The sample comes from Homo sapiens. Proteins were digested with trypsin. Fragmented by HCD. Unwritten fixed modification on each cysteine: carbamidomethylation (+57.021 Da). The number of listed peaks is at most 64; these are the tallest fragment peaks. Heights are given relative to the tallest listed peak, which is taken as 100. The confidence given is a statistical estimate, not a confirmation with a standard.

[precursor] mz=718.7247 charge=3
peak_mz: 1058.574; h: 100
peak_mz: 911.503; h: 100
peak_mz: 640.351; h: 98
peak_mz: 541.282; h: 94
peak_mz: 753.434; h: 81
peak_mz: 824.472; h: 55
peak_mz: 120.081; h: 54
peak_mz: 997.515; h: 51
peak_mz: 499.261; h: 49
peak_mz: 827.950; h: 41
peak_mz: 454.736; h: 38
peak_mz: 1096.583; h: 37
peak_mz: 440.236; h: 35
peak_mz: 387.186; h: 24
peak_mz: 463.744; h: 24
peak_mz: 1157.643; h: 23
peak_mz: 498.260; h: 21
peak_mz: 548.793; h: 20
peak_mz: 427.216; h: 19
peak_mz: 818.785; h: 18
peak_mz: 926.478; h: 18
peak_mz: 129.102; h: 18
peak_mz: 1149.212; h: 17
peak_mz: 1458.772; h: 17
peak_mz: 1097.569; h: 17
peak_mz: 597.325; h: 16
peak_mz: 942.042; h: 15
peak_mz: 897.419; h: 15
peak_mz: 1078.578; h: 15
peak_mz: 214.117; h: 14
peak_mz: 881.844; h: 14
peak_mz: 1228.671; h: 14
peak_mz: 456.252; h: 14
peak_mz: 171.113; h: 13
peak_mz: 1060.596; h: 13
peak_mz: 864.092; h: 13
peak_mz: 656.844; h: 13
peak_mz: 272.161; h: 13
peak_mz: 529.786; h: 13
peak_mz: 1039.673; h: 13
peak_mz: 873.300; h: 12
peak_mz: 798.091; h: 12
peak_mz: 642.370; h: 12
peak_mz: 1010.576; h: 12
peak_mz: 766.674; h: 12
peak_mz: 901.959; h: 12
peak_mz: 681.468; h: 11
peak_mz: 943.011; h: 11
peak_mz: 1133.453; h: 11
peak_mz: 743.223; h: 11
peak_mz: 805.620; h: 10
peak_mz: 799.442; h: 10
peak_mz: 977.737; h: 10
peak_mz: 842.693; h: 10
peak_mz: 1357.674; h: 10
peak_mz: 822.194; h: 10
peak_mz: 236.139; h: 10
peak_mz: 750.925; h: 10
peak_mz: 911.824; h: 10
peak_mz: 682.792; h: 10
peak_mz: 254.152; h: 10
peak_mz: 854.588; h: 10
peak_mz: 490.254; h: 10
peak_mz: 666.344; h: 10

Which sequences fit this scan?
[Acetyl]-TKDLPVTEAVFSALVTGHAR 99%

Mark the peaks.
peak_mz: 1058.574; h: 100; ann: y10
peak_mz: 911.503; h: 100; ann: y9
peak_mz: 640.351; h: 98; ann: y6
peak_mz: 541.282; h: 94; ann: y5
peak_mz: 753.434; h: 81; ann: y7
peak_mz: 824.472; h: 55; ann: y8
peak_mz: 120.081; h: 54; ann: imm(F)
peak_mz: 997.515; h: 51; ann: b9
peak_mz: 499.261; h: 49; ann: b9^2+
peak_mz: 827.950; h: 41; ann: y16^2+
peak_mz: 454.736; h: 38; ann: b8-18^2+
peak_mz: 1096.583; h: 37; ann: b10
peak_mz: 440.236; h: 35; ann: y4
peak_mz: 387.186; h: 24; ann: b3
peak_mz: 463.744; h: 24; ann: b8^2+
peak_mz: 1157.643; h: 23; ann: y11
peak_mz: 498.260; h: 21; ann: ?
peak_mz: 548.793; h: 20; ann: b10^2+
peak_mz: 427.216; h: 19; ann: internal PVTE
peak_mz: 818.785; h: 18; ann: ?
peak_mz: 926.478; h: 18; ann: b8
peak_mz: 129.102; h: 18; ann: ?
peak_mz: 1149.212; h: 17; ann: ?
peak_mz: 1458.772; h: 17; ann: y14
peak_mz: 1097.569; h: 17; ann: ?
peak_mz: 597.325; h: 16; ann: b5
peak_mz: 942.042; h: 15; ann: ?
peak_mz: 897.419; h: 15; ann: ?
peak_mz: 1078.578; h: 15; ann: b10-18
peak_mz: 214.117; h: 14; ann: ?
peak_mz: 881.844; h: 14; ann: ?
peak_mz: 1228.671; h: 14; ann: y12
peak_mz: 456.252; h: 14; ann: y9^2+
peak_mz: 171.113; h: 13; ann: internal AV
peak_mz: 1060.596; h: 13; ann: ?
peak_mz: 864.092; h: 13; ann: ?
peak_mz: 656.844; h: 13; ann: b12-18^2+
peak_mz: 272.161; h: 13; ann: b2
peak_mz: 529.786; h: 13; ann: y10^2+
peak_mz: 1039.673; h: 13; ann: ?
peak_mz: 873.300; h: 12; ann: ?
peak_mz: 798.091; h: 12; ann: ?
peak_mz: 642.370; h: 12; ann: ?
peak_mz: 1010.576; h: 12; ann: ?
peak_mz: 766.674; h: 12; ann: ?
peak_mz: 901.959; h: 12; ann: ?
peak_mz: 681.468; h: 11; ann: ?
peak_mz: 943.011; h: 11; ann: ?
peak_mz: 1133.453; h: 11; ann: ?
peak_mz: 743.223; h: 11; ann: ?
peak_mz: 805.620; h: 10; ann: ?
peak_mz: 799.442; h: 10; ann: ?
peak_mz: 977.737; h: 10; ann: ?
peak_mz: 842.693; h: 10; ann: ?
peak_mz: 1357.674; h: 10; ann: ?
peak_mz: 822.194; h: 10; ann: ?
peak_mz: 236.139; h: 10; ann: ?
peak_mz: 750.925; h: 10; ann: ?
peak_mz: 911.824; h: 10; ann: ?
peak_mz: 682.792; h: 10; ann: ?
peak_mz: 254.152; h: 10; ann: b2-18
peak_mz: 854.588; h: 10; ann: ?
peak_mz: 490.254; h: 10; ann: b9-18^2+
peak_mz: 666.344; h: 10; ann: ?

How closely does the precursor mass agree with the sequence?
theoretical_mz=718.7233; error=+1.9 ppm.